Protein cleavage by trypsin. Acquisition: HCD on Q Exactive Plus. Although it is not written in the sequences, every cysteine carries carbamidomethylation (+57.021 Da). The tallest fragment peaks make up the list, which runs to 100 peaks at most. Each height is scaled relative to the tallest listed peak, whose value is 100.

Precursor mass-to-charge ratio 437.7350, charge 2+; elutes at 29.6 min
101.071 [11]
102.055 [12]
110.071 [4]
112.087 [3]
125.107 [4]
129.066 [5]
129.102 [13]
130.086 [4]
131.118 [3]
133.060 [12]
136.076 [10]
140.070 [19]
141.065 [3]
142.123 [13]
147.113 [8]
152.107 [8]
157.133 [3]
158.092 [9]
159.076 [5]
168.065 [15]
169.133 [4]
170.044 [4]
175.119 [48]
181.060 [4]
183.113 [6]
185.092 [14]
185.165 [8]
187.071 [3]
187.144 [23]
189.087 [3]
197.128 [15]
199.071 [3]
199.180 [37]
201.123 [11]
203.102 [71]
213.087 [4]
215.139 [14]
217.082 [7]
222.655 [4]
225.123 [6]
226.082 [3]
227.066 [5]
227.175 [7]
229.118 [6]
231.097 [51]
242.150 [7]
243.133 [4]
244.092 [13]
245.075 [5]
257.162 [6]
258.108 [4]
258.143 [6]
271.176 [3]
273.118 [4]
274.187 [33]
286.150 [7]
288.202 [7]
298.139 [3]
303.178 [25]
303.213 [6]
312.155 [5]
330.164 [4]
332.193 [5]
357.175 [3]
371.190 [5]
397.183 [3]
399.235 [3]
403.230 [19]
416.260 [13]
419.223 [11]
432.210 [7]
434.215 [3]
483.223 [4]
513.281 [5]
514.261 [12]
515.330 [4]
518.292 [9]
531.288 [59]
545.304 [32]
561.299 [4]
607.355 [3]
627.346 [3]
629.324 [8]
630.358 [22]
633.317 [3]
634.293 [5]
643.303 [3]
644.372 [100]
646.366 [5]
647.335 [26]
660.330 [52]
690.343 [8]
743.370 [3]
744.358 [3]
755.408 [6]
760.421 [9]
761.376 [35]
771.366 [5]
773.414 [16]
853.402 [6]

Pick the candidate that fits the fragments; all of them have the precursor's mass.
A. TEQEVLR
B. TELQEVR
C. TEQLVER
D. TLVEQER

Choice B, TELQEVR. Series b and y, matched ions: 5 for A, 7 for B, 5 for C and 4 for D.

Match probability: 99%
Peak annotations: 101.071 (Imm-Q); 102.055 (Imm-E); 112.087 (Imm-R-NH3); 158.092 (y1-NH3+); 175.119 (y1+); 203.102 (a2+); 213.087 (b2-H2O+); 231.097 (b2+); 257.162 (y2-NH3+); 274.187 (y2+); 357.175 (internal-QEV); 371.190 (internal-ELQ); 403.230 (y3+); 513.281 (y4-H2O+); 514.261 (y4-NH3+); 531.288 (y4+); 627.346 (y5-NH3+); 644.372 (y5+); 755.408 (y6-H2O+); 773.414 (y6+)